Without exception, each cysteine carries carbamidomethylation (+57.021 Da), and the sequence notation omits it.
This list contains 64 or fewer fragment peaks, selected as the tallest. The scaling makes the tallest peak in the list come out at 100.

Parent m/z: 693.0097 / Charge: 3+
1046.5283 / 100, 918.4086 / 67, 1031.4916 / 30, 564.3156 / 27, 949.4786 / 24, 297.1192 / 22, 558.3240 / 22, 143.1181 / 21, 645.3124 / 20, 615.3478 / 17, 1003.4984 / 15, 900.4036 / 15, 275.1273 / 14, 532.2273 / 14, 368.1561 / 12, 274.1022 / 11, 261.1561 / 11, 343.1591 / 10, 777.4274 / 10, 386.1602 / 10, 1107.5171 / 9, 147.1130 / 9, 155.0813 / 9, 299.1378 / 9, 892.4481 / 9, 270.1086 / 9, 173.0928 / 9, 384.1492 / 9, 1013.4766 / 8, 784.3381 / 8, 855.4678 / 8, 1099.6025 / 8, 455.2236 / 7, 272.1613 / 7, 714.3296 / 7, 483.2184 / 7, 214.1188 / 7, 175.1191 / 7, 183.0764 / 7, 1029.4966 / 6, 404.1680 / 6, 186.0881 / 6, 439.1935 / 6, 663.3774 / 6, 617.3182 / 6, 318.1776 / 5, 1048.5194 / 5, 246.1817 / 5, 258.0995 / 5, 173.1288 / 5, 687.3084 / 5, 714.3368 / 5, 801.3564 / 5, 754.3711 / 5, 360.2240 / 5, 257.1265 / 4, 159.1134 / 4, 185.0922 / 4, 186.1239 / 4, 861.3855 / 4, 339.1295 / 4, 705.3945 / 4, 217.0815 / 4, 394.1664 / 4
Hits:
1) HHEQLSEGLPGDNVGFNVK [99%]
Modifications: none
Theoretical neutral mass: 2076.0025 Da
Precursor error: +2.3 ppm
Share of listed intensity explained: 64%
Bonds covered: 15 of 18
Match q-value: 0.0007
Cleavage: one end was not made by the enzyme
Order not shown by the fragments: S6-E7, G15-F16
Peak identities:
1046.5283 / 100 = y(10), 918.4086 / 67 = b(8), 1031.4916 / 30 = b(9), 564.3156 / 27 = y(5), 949.4786 / 24 = y(9), 297.1192 / 22 = unassigned, 558.3240 / 22 = unassigned, 143.1181 / 21 = unassigned, 645.3124 / 20 = b(5), 615.3478 / 17 = unassigned, 1003.4984 / 15 = a(9), 900.4036 / 15 = b(8)-H2O, 275.1273 / 14 = b(2), 532.2273 / 14 = b(4), 368.1561 / 12 = unassigned, 274.1022 / 11 = internal SEG, 261.1561 / 11 = unassigned, 343.1591 / 10 = unassigned, 777.4274 / 10 = y(7), 386.1602 / 10 = b(3)-H2O, 1107.5171 / 9 = unassigned, 147.1130 / 9 = y(1), 155.0813 / 9 = internal PG, 299.1378 / 9 = unassigned, 892.4481 / 9 = y(8), 270.1086 / 9 = internal PGD, 173.0928 / 9 = unassigned, 384.1492 / 9 = internal PGDN, 1013.4766 / 8 = b(9)-H2O, 784.3381 / 8 = unassigned, 855.4678 / 8 = unassigned, 1099.6025 / 8 = unassigned, 455.2236 / 7 = unassigned, 272.1613 / 7 = unassigned, 714.3296 / 7 = b(6)-H2O, 483.2184 / 7 = internal PGDNV, 214.1188 / 7 = internal NV, 175.1191 / 7 = unassigned, 183.0764 / 7 = unassigned, 1029.4966 / 6 = y(10)-NH3, 404.1680 / 6 = b(3), 186.0881 / 6 = unassigned, 439.1935 / 6 = unassigned, 663.3774 / 6 = y(6), 617.3182 / 6 = a(5), 318.1776 / 5 = unassigned, 1048.5194 / 5 = unassigned, 246.1817 / 5 = y(2), 258.0995 / 5 = unassigned, 173.1288 / 5 = unassigned, 687.3084 / 5 = unassigned, 714.3368 / 5 = unassigned, 801.3564 / 5 = unassigned, 754.3711 / 5 = unassigned, 360.2240 / 5 = y(3), 257.1265 / 4 = unassigned, 159.1134 / 4 = unassigned, 185.0922 / 4 = unassigned, 186.1239 / 4 = internal NV-CO, 861.3855 / 4 = b(7), 339.1295 / 4 = unassigned, 705.3945 / 4 = unassigned, 217.0815 / 4 = internal SE, 394.1664 / 4 = unassigned

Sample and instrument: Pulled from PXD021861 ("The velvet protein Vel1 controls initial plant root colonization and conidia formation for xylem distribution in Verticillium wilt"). The biological source of the sample is Verticillium dahliae JR2. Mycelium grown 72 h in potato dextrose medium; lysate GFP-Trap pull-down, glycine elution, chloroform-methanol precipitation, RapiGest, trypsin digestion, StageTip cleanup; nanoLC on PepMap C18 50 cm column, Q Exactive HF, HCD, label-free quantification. Recorded for this sample: strain: JR2; material: mycelium; medium: potato dextrose medium; time: 72 h growth; extract: GFP-Trap affinity pull-down. The sample was digested using trypsin. Mass spectrometer used: Q Exactive HF. Fragment m/z values are singly charged equivalents where a charge could be assigned, and as recorded otherwise.